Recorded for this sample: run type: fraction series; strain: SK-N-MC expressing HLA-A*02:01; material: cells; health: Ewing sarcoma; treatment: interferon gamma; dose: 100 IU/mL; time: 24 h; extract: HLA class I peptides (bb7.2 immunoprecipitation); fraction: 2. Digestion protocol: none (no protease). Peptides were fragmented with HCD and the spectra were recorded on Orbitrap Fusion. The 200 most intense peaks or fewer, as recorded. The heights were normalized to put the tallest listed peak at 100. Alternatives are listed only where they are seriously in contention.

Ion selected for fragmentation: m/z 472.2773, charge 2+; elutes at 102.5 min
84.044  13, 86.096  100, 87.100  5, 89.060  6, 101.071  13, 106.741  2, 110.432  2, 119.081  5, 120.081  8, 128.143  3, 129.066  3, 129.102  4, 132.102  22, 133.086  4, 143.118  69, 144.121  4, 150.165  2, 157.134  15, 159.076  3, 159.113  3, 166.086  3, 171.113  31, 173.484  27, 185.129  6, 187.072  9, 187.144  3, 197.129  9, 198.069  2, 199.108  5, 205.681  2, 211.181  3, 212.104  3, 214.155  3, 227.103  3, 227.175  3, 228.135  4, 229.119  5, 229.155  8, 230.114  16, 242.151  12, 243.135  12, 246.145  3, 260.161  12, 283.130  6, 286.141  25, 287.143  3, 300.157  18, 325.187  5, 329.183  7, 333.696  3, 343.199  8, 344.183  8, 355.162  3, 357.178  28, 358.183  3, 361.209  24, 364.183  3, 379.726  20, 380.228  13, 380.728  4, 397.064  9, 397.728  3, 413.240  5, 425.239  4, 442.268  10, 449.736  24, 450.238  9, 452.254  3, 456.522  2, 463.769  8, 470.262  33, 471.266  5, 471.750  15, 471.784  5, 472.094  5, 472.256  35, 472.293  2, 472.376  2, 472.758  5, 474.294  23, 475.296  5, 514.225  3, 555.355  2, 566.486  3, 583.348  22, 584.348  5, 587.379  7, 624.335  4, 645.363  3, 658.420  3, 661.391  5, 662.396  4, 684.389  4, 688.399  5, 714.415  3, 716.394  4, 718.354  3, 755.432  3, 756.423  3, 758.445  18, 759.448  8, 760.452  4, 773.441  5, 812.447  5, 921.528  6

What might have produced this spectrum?
GLDAIITQL (prob. 99%)

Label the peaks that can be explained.
86.10 imm(L/I) | 143.12 a2 | 470.26 b5 | 171.11 b2 | 357.18 b4 | 286.14 b3 | 361.21 y3 | 474.29 y4 | 132.10 y1 | 583.35 b6 | 300.16 LDA internal | 230.11 TQ internal | 157.13 AI-CO internal | 84.04 imm(Q-NH3) | 101.07 imm(Q) | 260.16 y2 | 243.14 y2-NH3 | 242.15 y2-H2O | 442.27 a5 | 187.07 DA internal | 344.18 y3-NH3 | 343.20 y3-H2O | 463.77 precursor-NH3^2 | 329.18 a4 | 587.38 y5 | 185.13 AI internal | 812.45 b8 | 584.35 b6 iso1 | 471.27 b5 iso1 | 773.44 y7 | 475.30 y4 iso1 | 413.24 LDAI internal | 229.12 LD internal | 87.10 imm(L/I) iso1 | 144.12 a2 iso1 | 684.39 b7 | 452.25 b5-H2O | 658.42 y6 | 227.18 II internal | 756.42 y7-NH3 | 755.43 y7-H2O | 159.08 DA-CO internal | 287.14 b3 iso1 | 358.18 b4 iso1 | 212.10 TQ-H2O internal | 555.36 a6

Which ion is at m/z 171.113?
The ion observed at m/z 171.113 is b2. It represents the first 2 residues (GL), charge 1+.

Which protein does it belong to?
E3 ubiquitin-protein ligase RNF126 (RNF126, Q9BV68), residues 185 to 193.

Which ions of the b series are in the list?
b2, b3, b4, b5, b6, b7 and b8.